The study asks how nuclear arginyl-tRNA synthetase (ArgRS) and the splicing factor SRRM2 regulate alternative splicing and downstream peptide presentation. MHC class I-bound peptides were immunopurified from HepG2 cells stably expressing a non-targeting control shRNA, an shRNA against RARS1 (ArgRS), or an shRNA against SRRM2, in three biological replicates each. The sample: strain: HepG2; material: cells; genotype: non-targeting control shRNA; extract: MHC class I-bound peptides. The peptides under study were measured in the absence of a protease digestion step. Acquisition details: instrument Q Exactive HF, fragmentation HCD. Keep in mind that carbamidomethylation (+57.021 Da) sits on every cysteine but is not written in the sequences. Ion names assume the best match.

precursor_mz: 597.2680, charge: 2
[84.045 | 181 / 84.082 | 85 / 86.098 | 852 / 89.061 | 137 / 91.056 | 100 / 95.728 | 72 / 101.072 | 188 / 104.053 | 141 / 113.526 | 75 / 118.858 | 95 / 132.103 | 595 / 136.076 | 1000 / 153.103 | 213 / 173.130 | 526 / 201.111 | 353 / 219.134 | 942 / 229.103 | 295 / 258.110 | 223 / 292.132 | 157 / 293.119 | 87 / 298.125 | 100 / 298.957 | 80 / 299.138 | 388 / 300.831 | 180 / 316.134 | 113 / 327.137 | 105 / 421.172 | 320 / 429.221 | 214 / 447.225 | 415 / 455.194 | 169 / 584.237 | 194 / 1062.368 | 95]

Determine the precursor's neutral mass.
First m/z − 1.00728, then × 2: 1192.521 Da.

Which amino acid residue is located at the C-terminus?
Residue: leucine or isoleucine (L/I).

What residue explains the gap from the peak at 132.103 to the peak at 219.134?
Observed difference: 87.031. Matching residue: serine (S). Residue mass: 87.032.

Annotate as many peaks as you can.
- 132.103: y1
- 219.134: y2
- 447.225: y4
- 327.137: b2
- 455.194: b3
- 584.237: b4
- 429.221: y4-18
- 299.138: a2
- 229.103: PM internal
- 258.110: QE internal
- 292.132: YQ internal
- 298.125: PMS-18 internal
- 316.134: PMS internal
- 421.172: YQE internal
- 84.045: imm. E-18
- 86.098: imm. L/I
- 101.072: imm. Q
- 104.053: imm. M
- 136.076: imm. Y

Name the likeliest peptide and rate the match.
{"YYQEYPMSI": "99%"}

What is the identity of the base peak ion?
Peak at m/z 136.076, assigned imm. Y: the immonium ion of tyrosine.